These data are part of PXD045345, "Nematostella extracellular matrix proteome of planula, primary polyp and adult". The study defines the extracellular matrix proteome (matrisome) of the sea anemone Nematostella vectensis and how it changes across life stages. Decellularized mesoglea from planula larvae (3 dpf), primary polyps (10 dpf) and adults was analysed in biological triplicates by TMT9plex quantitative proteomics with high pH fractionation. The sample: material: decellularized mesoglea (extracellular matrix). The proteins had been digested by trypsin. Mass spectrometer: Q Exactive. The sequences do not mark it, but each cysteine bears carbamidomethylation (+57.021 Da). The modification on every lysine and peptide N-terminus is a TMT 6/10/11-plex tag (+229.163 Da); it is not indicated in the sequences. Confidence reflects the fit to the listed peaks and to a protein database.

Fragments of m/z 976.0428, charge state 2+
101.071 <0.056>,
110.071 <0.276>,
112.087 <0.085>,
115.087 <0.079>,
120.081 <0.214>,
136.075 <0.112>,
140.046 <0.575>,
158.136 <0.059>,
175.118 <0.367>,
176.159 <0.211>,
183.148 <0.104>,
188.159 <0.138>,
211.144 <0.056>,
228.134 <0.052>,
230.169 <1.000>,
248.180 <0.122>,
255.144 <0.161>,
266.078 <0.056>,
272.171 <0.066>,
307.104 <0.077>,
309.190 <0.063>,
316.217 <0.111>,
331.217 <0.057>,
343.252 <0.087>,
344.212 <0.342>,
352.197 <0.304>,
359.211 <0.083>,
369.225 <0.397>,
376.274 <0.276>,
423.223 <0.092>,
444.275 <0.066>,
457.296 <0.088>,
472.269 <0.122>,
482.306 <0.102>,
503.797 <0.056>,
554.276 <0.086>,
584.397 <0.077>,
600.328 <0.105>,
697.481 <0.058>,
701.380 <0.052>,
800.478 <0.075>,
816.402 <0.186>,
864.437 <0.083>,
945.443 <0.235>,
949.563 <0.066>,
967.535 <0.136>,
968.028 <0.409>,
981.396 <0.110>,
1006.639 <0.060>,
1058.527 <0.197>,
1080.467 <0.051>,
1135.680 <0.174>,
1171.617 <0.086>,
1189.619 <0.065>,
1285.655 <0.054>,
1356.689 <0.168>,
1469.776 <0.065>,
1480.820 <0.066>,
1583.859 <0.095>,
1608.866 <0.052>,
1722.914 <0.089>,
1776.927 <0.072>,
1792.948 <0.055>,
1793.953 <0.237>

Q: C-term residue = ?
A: R = arginine.

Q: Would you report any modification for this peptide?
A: No, nothing to report.

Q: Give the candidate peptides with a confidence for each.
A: NQQTDEILNAILPPR, 99%

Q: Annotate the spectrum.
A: 101.071 immonium Q, 112.087 immonium R-NH3, 175.118 y1, 230.169 cleaved tag, 255.144 y2-NH3, 272.171 y2, 316.217 a1, 344.212 b1, 352.197 y3-NH3, 369.225 y3, 444.275 a2, 472.269 b2, 482.306 y4, 600.328 b3, 701.380 b4, 816.402 b5, 945.443 b6, 967.535 precursor-NH3^2+, 1006.639 y9, 1058.527 b7, 1135.680 y10, 1171.617 b8, 1285.655 b9, 1356.689 b10, 1469.776 b11

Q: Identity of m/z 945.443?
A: That peak, m/z 945.443, is b6: the first 6 residues (NQQTDE), charge 1+.